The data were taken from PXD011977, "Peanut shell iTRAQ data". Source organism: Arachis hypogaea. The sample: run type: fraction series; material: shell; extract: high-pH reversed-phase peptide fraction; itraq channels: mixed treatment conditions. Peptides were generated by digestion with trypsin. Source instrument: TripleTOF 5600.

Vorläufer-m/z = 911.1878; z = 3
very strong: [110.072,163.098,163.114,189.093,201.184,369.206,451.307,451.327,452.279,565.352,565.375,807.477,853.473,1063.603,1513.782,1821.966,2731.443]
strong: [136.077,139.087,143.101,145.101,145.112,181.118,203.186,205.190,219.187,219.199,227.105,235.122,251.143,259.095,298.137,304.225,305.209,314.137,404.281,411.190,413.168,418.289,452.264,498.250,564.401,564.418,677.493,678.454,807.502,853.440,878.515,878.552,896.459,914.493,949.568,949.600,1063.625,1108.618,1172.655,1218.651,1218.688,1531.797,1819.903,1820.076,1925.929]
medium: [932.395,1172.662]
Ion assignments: 110.072 = imm. H | 298.137 = int. PEA | 314.137 = int. PTD | 411.190 = int. PTDP | 413.168 = int. DPEA | 451.327 = y1 | 452.279 = b1 | 564.401 = y2 | 565.375 = b2 | 677.493 = y3 | 678.454 = b3 | 807.502 = b4 | 878.515 = b5 | 949.568 = b6 | 1063.603 = b7 | 1218.688 = y8 | 1513.782 = b11 | 1531.797 = y11 | 1925.929 = b15
ID: [iTRAQ8plex]-FIIEAANHPTDPEADEILK[iTRAQ8plex]
Match probability: 99%
Not ruled out: -
Mass error: +26.6 ppm
Matched intensity: 33%
Backbone bonds with an ion: 13 of 18
Stretches of unproven order: P9-D11, P12-D15